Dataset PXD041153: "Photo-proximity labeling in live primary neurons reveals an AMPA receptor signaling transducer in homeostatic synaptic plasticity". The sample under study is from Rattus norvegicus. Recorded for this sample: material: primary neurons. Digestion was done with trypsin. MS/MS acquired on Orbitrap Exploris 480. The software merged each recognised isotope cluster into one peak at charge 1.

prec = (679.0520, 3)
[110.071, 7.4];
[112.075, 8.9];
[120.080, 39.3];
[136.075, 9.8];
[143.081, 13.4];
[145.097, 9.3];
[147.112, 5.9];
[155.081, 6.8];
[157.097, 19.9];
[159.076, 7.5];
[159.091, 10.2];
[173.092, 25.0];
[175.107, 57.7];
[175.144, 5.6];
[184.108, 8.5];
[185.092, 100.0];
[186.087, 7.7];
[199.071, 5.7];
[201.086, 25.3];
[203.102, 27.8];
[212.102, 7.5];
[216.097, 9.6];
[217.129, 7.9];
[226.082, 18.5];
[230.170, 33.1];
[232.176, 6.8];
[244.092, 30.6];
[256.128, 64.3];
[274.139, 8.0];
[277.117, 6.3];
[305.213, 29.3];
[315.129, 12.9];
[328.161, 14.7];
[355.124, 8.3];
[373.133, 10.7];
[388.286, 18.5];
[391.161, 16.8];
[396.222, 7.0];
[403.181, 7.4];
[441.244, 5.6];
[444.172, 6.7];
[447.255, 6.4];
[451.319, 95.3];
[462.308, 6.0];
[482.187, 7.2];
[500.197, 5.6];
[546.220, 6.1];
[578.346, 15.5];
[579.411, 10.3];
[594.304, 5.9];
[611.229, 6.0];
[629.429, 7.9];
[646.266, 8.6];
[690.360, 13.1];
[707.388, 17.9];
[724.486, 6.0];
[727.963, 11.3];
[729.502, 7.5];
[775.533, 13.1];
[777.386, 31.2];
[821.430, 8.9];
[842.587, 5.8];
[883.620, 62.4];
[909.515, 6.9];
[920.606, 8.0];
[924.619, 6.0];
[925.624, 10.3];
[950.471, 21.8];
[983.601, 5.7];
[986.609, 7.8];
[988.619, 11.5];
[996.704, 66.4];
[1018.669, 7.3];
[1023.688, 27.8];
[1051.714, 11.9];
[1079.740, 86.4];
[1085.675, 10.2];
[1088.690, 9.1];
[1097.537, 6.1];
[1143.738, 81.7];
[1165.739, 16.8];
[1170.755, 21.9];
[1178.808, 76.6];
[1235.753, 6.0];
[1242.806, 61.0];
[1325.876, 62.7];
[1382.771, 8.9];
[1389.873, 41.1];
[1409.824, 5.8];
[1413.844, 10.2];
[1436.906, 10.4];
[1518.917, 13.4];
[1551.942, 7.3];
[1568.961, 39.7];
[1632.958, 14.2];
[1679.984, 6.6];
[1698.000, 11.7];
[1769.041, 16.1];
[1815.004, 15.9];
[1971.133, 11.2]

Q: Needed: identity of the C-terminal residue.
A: Lysine, K.

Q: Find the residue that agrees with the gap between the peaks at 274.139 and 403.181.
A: Subtraction gives 129.042, which matches the residue mass of glutamate (E) (129.043).

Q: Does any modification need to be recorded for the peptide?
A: Yes, the following: oxidation on M9, a TMTpro tag on K11 and a TMTpro tag on K12.

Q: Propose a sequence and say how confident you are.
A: TTAENEFVM[+15.9949]LK[+304.2071]K[+304.2071]
Confidence: near certain

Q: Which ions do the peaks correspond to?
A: 451.319 y1; 883.620 y2; 996.704 y3; 1143.738 y4; 1242.806 y5; 1389.873 y6; 1518.917 y7; 1632.958 y8; 203.102 b2; 274.139 b3; 403.181 b4; 646.266 b6; 1079.740 y4-CH4SO; 1178.808 y5-CH4SO; 1325.876 y6-CH4SO; 1568.961 y8-CH4SO; 1698.000 y9-CH4SO; 1769.041 y10-CH4SO; 185.092 b2-H2O; 256.128 b3-H2O; 500.197 b5-NH3; 175.107 a2; 315.129 internal-AEN; 355.124 internal-ENE-H2O; 373.133 internal-ENE; 391.161 internal-NEF; 444.172 internal-AENE; 120.080 Imm-F; 305.213 intact tag